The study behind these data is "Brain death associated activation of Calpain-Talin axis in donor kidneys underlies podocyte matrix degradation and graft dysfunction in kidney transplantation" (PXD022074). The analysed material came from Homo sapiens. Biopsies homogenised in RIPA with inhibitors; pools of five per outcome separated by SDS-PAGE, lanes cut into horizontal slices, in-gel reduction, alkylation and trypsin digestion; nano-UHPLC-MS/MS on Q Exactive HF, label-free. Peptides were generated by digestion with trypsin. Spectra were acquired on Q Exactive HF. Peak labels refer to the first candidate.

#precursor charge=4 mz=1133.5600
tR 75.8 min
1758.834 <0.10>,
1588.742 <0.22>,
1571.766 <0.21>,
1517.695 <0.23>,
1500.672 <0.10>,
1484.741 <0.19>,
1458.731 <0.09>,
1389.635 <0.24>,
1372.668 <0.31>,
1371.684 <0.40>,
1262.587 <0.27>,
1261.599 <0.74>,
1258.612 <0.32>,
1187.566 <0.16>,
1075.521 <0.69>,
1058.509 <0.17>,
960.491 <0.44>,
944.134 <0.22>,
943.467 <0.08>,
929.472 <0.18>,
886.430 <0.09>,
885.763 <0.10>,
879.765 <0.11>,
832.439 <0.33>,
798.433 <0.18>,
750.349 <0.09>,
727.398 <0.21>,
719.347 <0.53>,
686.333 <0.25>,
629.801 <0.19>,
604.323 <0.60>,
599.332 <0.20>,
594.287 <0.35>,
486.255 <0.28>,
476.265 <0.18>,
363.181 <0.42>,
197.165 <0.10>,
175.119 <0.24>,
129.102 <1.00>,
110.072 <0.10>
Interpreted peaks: 110.072 H immonium; 175.119 y_1; 363.181 y_3; 476.265 y_4; 486.255 b_4; 594.287 b_11(2+); 599.332 b_5; 604.323 y_5; 629.801 b_12(2+); 686.333 b_13(2+); 719.347 y_6; 727.398 b_7; 750.349 y_12-H2O(2+); 798.433 b_8; 832.439 y_7; 929.472 b_9; 943.467 y_8-NH3; 944.134 b_26(3+); 960.491 y_8; 1058.509 b_10; 1075.521 y_9; 1187.566 b_11; 1258.612 b_12; 1261.599 y_10; 1371.684 b_13; 1389.635 y_11; 1484.741 b_14; 1500.672 y_12-NH3; 1517.695 y_12; 1571.766 b_29(2+); 1588.742 y_13; 1758.834 y_15
Best match: KIEDLGAAMEEALILDN(+0.98)KYTEHSTVGLAQQWDQLDQLGMR
Chance of being right: 0.40
Other possibilities: KIEDLGAAMEEALILDNKYTEHSTVGLAQQWDQLDQLGMR as its M+1 isotope, 0.30
Deamidation and a 13C precursor both add about 1 Da.